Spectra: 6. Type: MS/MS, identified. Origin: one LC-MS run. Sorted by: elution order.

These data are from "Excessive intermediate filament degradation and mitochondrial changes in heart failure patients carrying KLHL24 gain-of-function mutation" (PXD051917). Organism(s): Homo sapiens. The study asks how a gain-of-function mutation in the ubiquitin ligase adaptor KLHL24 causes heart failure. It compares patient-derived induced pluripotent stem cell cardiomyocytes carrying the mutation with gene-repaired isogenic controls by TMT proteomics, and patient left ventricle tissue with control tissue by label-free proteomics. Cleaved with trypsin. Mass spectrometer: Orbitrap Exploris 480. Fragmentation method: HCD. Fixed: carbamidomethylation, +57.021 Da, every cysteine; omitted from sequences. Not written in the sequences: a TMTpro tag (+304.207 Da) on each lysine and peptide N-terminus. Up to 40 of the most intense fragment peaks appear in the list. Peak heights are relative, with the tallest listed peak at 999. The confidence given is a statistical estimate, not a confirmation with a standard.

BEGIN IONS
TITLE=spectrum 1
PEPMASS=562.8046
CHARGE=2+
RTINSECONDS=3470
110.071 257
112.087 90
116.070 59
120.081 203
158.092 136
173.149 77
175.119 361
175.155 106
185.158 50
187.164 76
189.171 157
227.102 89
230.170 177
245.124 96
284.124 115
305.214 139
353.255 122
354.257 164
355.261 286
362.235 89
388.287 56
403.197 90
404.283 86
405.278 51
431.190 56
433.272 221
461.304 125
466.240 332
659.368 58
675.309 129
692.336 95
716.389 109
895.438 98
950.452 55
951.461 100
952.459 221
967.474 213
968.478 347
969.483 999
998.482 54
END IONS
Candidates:
1. GAPEGFSR (0.99)
Mods: only the fixed ones
Explained intensity: 36%
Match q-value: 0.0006
Protein: Tuberin (TSC2, P49815)
Organism: Homo sapiens
Assigned peaks: 175.119 is y1 +R, 466.240 is y4 +GFS, 692.336 is y6 +PE, 362.235 is b1 +G, 433.272 is b2 +A, 659.368 is b4 +PE, 716.389 is b5 +G, 158.092 is y1-NH3, 245.124 is y2-NH3, 675.309 is y6-NH3, 405.278 is a2, 284.124 is internal-PEG, 431.190 is internal-PEGF, 112.087 is R-NH3 immonium, 120.081 is F immonium, 305.214 is whole tag

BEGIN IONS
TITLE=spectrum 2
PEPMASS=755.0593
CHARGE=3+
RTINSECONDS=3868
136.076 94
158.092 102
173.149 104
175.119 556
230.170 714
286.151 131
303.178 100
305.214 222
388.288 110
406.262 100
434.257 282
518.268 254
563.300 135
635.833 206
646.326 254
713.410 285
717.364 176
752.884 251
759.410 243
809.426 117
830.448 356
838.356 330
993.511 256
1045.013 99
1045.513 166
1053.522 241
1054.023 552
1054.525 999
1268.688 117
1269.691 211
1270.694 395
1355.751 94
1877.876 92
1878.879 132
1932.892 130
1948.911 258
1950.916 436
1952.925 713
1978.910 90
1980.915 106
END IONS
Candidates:
1. EECDKYALQSQQR (0.99)
Mods: only the fixed ones
Explained intensity: 44%
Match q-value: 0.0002
Protein: 3-ketoacyl-CoA thiolase, mitochondrial (ACAA2, P42765)
Organism: Homo sapiens
Assigned peaks: 175.119 is y1 +R, 303.178 is y2 +Q, 518.268 is y4 +SQ, 646.326 is y5 +Q, 759.410 is y6 +L, 830.448 is y7 +A, 993.511 is y8 +Y, 713.410 is y9^2 +K, 434.257 is b1 +E, 563.300 is b2 +E, 838.356 is b4 +CD, 635.833 is b5^2 +K, 717.364 is b6^2 +Y, 752.884 is b7^2 +A, 809.426 is b8^2 +L, 158.092 is y1-NH3, 286.151 is y2-NH3, 406.262 is a1, 136.076 is Y immonium, 305.214 is whole tag

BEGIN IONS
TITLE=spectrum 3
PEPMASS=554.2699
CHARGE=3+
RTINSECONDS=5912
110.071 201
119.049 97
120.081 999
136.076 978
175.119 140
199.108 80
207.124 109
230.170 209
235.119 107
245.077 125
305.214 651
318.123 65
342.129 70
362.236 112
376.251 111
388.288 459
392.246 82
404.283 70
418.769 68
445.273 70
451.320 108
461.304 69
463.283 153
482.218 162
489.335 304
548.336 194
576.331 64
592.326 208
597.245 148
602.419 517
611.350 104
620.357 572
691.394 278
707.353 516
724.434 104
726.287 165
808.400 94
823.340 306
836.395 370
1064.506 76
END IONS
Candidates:
1. SLDAFPEDFCR (0.99)
Mods: only the fixed ones
Explained intensity: 39%
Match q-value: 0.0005
Protein: N-terminal kinase-like protein (SCYL1, Q96KG9)
Organism: Homo sapiens
Assigned peaks: 175.119 is y1 +R, 482.218 is y3 +FC, 597.245 is y4 +D, 726.287 is y5 +E, 823.340 is y6 +P, 392.246 is b1 +S, 620.357 is b3 +LD, 691.394 is b4 +A, 318.123 is y2-NH3, 342.129 is internal-PED, 120.081 is F immonium, 305.214 is whole tag

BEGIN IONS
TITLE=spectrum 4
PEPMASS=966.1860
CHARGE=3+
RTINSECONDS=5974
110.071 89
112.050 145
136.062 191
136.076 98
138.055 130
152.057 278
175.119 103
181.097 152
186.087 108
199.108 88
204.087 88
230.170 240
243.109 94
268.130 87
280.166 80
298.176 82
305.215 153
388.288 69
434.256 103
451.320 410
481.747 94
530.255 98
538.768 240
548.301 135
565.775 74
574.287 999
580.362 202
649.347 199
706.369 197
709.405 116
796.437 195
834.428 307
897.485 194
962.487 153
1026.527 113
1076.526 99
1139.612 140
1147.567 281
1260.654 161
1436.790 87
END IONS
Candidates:
1. ENTGQQNAIISPTVLETSEEK (0.99)
Mods: only the fixed ones
Explained intensity: 56%
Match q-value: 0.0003
Protein: Microtubule-actin cross-linking factor 1, isoforms 1/2/3/4/5 (MACF1, Q9UPN3)
Organism: Homo sapiens
Assigned peaks: 451.320 is y1 +K, 580.362 is y2 +E, 709.405 is y3 +E, 796.437 is y4 +S, 897.485 is y5 +T, 1026.527 is y6 +E, 1139.612 is y7 +L, 1436.790 is y10 +PTV, 434.256 is b1 +E, 548.301 is b2 +N, 649.347 is b3 +T, 706.369 is b4 +G, 834.428 is b5 +Q, 962.487 is b6 +Q, 1076.526 is b7 +N, 1147.567 is b8 +A, 1260.654 is b9 +I, 181.097 is internal-PT-H2O, 186.087 is internal-GQ, 199.108 is internal-PT, 243.109 is internal-QN, 280.166 is internal-ISP-H2O, 298.176 is internal-ISP, 305.215 is whole tag

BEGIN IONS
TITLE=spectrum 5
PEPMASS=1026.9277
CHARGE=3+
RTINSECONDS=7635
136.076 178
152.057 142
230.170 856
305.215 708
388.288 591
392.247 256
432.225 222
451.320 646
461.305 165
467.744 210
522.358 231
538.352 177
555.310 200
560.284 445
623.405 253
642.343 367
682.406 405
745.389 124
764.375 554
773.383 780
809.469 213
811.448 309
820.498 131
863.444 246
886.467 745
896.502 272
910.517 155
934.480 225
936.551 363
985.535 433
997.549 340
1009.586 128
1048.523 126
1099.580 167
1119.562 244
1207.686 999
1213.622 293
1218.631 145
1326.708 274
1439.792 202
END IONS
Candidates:
1. SYSMIVNNLLKPISVEGSSK (0.99)
Mods: only the fixed ones
Explained intensity: 61%
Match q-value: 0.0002
Protein: Calcyclin-binding protein (CACYBP, Q9HB71)
Organism: Homo sapiens
Assigned peaks: 451.320 is y1 +K, 538.352 is y2 +S, 682.406 is y4 +GS, 811.448 is y5 +E, 910.517 is y6 +V, 997.549 is y7 +S, 1207.686 is y9 +PI, 820.498 is y10^2 +K, 392.247 is b1 +S, 555.310 is b2 +Y, 642.343 is b3 +S, 773.383 is b4 +M, 886.467 is b5 +I, 985.535 is b6 +V, 1099.580 is b7 +N, 1213.622 is b8 +N, 1326.708 is b9 +L, 1439.792 is b10 +L, 936.551 is b11^2 +K, 745.389 is a4, 136.076 is Y immonium, 305.215 is whole tag

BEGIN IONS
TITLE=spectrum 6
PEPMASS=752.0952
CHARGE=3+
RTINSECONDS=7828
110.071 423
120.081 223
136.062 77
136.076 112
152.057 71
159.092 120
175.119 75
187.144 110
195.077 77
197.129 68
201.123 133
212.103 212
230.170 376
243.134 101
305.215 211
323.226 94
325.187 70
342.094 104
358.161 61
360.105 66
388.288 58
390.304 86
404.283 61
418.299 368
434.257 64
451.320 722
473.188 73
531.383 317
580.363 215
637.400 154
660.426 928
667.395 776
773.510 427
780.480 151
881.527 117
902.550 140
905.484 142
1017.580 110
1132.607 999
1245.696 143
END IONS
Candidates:
1. ILELEDDIQTISEK (0.99)
Mods: only the fixed ones
Explained intensity: 71%
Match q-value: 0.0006
Protein: Calcium-binding and coiled-coil domain-containing protein 1 (CALCOCO1, Q9P1Z2)
Organism: Homo sapiens
Assigned peaks: 451.320 is y1 +K, 580.363 is y2 +E, 667.395 is y3 +S, 780.480 is y4 +I, 881.527 is y5 +T, 418.299 is b1 +I, 531.383 is b2 +L, 660.426 is b3 +E, 773.510 is b4 +L, 902.550 is b5 +E, 1017.580 is b6 +D, 1132.607 is b7 +D, 1245.696 is b8 +I, 390.304 is a1, 201.123 is internal-IS, 243.134 is internal-LE, 342.094 is internal-EDD-H2O, 358.161 is internal-LED, 360.105 is internal-EDD, 473.188 is internal-LEDD, 305.215 is whole tag